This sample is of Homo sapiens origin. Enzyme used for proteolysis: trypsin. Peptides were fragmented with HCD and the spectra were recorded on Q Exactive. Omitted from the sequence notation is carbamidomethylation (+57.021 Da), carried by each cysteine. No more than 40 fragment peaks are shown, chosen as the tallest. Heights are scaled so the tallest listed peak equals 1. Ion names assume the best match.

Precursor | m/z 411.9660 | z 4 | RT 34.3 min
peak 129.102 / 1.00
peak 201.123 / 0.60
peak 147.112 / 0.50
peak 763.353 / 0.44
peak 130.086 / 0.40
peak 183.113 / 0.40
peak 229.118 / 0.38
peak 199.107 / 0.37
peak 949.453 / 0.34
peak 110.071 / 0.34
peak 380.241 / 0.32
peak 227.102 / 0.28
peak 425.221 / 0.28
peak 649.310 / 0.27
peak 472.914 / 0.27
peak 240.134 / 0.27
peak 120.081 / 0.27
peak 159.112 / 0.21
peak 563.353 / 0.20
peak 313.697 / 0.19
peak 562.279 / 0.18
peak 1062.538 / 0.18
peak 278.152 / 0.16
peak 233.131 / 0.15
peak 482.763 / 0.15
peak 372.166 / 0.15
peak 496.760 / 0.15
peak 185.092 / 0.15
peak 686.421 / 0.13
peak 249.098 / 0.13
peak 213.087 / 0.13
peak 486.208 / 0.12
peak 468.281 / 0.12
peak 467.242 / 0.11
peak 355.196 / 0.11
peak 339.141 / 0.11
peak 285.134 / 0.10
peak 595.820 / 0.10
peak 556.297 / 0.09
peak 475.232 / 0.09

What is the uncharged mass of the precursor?
1643.835 Da; that is (m/z − 1.00728) times 4.

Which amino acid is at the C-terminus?
K = lysine.

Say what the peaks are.
- y1, 147.112
- y2, 278.152
- y3, 425.221
- y4, 562.279
- y5, 649.310
- y6, 763.353
- y8, 949.453
- y8²⁺, 475.232
- y9, 1062.538
- y10²⁺, 595.820
- y12³⁺, 472.914
- b2, 229.118
- y1-H2O, 129.102
- y1-NH3, 130.086
- a2, 201.123
- internal DP-CO, 185.092
- internal PE-CO, 199.107
- internal DP, 213.087
- internal PE, 227.102
- internal HF, 285.134
- internal NSH, 339.141
- internal PEK, 355.196
- internal SHF, 372.166
- internal PEKL, 468.281
- internal NSHF, 486.208
- H immonium, 110.071
- F immonium, 120.081

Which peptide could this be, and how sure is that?
IDPEKLSVNSHFMK
Estimated confidence: confident, 99%

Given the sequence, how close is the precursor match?
The computed m/z is 411.9658; the error is therefore +0.5 ppm.